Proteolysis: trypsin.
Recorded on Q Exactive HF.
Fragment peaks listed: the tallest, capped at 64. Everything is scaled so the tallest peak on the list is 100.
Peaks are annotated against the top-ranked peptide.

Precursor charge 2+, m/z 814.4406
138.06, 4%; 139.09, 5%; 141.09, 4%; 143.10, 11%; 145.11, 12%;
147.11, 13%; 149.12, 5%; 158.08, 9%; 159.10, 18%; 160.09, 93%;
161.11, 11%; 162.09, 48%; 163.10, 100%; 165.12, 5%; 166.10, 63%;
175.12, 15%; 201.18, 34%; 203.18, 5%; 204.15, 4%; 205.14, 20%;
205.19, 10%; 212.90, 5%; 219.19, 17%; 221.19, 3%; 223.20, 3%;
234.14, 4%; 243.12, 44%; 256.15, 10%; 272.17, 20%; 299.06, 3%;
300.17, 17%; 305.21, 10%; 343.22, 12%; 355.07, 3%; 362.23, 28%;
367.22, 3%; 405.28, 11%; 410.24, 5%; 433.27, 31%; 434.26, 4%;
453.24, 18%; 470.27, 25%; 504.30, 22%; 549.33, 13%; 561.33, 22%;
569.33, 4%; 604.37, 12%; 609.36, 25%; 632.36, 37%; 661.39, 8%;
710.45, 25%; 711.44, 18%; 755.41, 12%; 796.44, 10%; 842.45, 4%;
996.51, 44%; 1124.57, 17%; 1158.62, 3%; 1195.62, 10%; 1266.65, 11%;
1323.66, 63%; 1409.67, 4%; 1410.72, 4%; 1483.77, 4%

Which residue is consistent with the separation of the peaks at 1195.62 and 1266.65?
The difference is 71.03, which corresponds to alanine (A), residue mass 71.04.

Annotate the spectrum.
y(1) at 175.12, cleaved tag at 305.21, b(1) at 362.23, a(2) at 405.28, b(2) at 433.27, y(4)-NH3 at 453.24, y(4) at 470.27, b(3) at 504.30, b(4) at 561.33, a(5) at 604.37, b(5) at 632.36, y(7) at 755.41, y(8) at 842.45, y(10) at 996.51, y(12) at 1124.57, b(11) at 1158.62, y(13) at 1195.62, y(14) at 1266.65

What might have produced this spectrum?
1. (itraq8)-GAAGAPGSPSTPPTR (high, 99%)

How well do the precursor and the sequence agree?
The calculated m/z comes out at 814.4389, for an error of +2.1 ppm.

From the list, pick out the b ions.
b1, b2, b3, b4, b5 and b11.

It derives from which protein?
Protein phosphatase, Mg2+/Mn2+ dependent, 1H (A0A3Q1GM57), residues 214 to 228.

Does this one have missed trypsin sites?
No, none.